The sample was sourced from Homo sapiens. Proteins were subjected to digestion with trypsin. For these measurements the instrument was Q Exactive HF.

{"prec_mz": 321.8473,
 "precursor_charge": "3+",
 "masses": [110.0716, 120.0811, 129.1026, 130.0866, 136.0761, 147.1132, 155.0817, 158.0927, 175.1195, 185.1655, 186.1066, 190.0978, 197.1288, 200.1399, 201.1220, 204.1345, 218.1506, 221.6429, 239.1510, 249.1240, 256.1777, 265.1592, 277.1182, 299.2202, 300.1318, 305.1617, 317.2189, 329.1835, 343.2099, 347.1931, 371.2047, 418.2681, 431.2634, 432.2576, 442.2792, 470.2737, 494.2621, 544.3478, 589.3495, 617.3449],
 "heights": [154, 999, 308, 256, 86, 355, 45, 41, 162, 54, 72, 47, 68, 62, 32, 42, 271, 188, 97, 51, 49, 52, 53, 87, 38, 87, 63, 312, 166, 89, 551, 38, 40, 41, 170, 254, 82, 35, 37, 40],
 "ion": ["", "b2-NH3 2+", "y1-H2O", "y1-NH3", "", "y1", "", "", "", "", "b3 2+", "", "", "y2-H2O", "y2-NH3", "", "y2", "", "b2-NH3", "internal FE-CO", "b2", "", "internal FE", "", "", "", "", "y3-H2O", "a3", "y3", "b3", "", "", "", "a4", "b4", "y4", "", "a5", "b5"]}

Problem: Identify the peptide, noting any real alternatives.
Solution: VRDVFEAK
Match probability: 99%

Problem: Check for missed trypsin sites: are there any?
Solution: Missed cleavage count: 1; located after R2.

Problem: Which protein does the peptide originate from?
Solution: Inosine-5'-monophosphate dehydrogenase 2 (IMPDH2, P12268), residues 127 to 134.